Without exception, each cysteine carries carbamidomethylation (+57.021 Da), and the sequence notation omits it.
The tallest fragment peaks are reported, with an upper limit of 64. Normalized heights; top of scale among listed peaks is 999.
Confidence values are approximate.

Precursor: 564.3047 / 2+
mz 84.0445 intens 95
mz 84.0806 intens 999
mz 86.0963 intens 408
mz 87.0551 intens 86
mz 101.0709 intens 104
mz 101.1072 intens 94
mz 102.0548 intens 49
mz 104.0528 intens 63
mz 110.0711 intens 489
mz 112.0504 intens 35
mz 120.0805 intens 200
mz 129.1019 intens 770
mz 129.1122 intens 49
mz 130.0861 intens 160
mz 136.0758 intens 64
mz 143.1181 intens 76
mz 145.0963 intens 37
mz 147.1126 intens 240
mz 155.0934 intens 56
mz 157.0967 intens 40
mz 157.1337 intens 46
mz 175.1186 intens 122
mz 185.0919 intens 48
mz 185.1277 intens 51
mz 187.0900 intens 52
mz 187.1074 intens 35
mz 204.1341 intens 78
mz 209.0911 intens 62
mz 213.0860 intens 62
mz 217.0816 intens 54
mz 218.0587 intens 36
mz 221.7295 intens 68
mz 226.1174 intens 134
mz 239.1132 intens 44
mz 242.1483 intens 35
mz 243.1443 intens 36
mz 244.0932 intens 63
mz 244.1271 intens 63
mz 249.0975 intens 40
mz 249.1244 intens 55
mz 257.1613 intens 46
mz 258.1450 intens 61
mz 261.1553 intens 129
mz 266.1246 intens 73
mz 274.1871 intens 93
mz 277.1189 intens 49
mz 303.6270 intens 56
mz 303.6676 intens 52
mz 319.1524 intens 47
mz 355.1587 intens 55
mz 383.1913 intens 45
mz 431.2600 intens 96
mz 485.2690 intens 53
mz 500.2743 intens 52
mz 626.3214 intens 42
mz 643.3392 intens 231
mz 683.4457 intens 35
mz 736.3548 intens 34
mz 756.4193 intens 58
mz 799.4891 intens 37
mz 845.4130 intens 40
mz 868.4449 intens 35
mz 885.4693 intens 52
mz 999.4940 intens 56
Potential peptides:
  KNELPDGLNK - high, 99%
Modified residues: none; Mass error: -3.0 ppm; Bond coverage: 6 of 9; Source protein: TBC1 domain family member 31 (TBC1D31, Q96DN5); Residues: 403-412; Measured neutral mass: 1126.595 Da; Order taken from the database: K1-N2, P5-D6, G7-L8
Labelled peaks:
  84.0445 E-H2O immonium
  84.0806 K-NH3 immonium
  86.0963 L/I immonium
  87.0551 N immonium
  101.1072 a1
  102.0548 E immonium
  129.1019 y1-H2O
  130.0861 y1-NH3
  147.1126 y1
  226.1174 b2-NH3
  243.1443 b2
  244.1271 y2-NH3
  261.1553 y2
  355.1587 b3-NH3
  383.1913 internal LPDG
  431.2600 y4
  485.2690 b4
  643.3392 y6
  736.3548 b7-H2O
  756.4193 y7
  868.4449 y8-NH3
  885.4693 y8

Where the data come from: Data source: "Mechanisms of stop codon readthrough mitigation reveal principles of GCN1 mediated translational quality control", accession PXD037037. Organisms in this study: Caenorhabditis elegans and Homo sapiens. For digestion, trypsin was used. Spectra were acquired by HCD fragmentation; the instrument was Q Exactive HF.